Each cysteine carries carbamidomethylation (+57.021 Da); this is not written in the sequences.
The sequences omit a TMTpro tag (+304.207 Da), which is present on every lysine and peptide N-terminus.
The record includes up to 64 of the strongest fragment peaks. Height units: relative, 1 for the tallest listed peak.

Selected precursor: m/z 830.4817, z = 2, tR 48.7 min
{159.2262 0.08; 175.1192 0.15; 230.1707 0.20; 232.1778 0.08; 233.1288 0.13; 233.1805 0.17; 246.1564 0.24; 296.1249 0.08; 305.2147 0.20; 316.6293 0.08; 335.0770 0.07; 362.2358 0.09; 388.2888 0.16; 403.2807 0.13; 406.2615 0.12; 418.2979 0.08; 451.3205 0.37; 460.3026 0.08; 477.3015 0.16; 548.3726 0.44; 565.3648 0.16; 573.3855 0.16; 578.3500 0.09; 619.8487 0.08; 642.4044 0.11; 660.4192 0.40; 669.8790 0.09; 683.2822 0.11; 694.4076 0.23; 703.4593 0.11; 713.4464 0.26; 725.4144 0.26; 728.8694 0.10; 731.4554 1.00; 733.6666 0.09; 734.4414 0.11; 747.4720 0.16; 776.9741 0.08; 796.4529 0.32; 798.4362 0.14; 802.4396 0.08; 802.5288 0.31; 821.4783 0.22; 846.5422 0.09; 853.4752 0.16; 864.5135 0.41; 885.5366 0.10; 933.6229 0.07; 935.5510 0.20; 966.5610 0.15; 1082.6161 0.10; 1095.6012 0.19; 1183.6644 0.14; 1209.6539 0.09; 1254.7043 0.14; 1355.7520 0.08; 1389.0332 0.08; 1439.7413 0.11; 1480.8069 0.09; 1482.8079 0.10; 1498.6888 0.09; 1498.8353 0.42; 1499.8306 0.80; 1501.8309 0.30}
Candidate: TATFAGIENK
Probability: 0.99
Next best: nothing close
Mods: only the fixed ones; Chemical formula: C62[13C]14H124N14[15N]4O22; Precursor error: -0.0 ppm; Precursor neutral mass: 1658.949 Da; Termini: one end was not made by the enzyme
Fragment ions: tag ion 305.2147 | b1+ 406.2615 | y1+ 451.3205 | b2+ 477.3015 | y2+ 565.3648 | b3+ 578.3500 | y3+ 694.4076 | b4+ 725.4144 | b5+ 796.4529 | precursor-H2O++ 821.4783 | b6+ 853.4752 | y5+ 864.5135 | y6+ 935.5510 | b7+ 966.5610 | y7+ 1082.6161 | b8+ 1095.6012 | y8+ 1183.6644 | b9+ 1209.6539 | y9+ 1254.7043

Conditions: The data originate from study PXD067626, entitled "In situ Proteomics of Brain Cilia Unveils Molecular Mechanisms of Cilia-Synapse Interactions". Derived from Mus musculus. Sample details: extract: streptavidin-enriched biotinylated proteins; fraction: fraction 7. The digest was prepared with trypsin. Fragmentation method: HCD.